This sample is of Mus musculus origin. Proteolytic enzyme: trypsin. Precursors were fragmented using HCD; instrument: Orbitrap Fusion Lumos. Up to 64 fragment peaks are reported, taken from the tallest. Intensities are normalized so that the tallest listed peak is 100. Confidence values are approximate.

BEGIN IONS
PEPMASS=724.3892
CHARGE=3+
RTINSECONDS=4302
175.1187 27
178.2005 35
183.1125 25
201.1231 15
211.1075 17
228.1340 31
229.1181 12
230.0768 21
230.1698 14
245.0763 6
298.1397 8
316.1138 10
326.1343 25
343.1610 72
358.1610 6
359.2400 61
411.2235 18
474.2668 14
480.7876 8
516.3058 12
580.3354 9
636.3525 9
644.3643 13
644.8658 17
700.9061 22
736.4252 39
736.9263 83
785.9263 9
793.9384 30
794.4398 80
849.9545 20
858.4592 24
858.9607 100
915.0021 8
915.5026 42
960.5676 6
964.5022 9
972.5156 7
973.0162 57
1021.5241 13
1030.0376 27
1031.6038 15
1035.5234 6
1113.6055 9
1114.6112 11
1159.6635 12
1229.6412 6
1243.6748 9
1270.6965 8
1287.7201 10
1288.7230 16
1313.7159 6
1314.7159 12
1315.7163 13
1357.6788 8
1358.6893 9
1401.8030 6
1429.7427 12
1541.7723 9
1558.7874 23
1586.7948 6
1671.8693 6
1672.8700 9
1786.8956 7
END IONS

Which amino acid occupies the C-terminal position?
It is arginine (R).

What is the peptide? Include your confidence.
- LNDLEDALQQAK[TMT6plex]EDLAR [firm]

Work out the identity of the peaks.
175.1187 -> y1, 211.1075 -> b2-NH3, 228.1340 -> b2, 230.1698 -> intact tag, 316.1138 -> int(EDA), 326.1343 -> b3-NH3, 343.1610 -> b3, 358.1610 -> int(DLE), 359.2400 -> y3, 474.2668 -> y4, 480.7876 -> y6 2+, 516.3058 -> y7 2+, 580.3354 -> y8 2+, 644.3643 -> y9 2+, 644.8658 -> y9 2+ M+1, 700.9061 -> y10 2+, 736.4252 -> y11 2+, 793.9384 -> y12 2+, 849.9545 -> y13-NH3 2+, 858.4592 -> y13 2+, 915.0021 -> y14 2+, 960.5676 -> y6, 972.5156 -> y15 2+, 1031.6038 -> y7, 1159.6635 -> y8, 1270.6965 -> y9-NH3, 1287.7201 -> y9

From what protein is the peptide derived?
Keratin, type II cytoskeletal 1 (KRT1, P04264, Homo sapiens), residues 444 to 460.

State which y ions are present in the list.
y1, y3, y4, y6, y7, y8, y9, y10, y11, y12, y13, y14 and y15.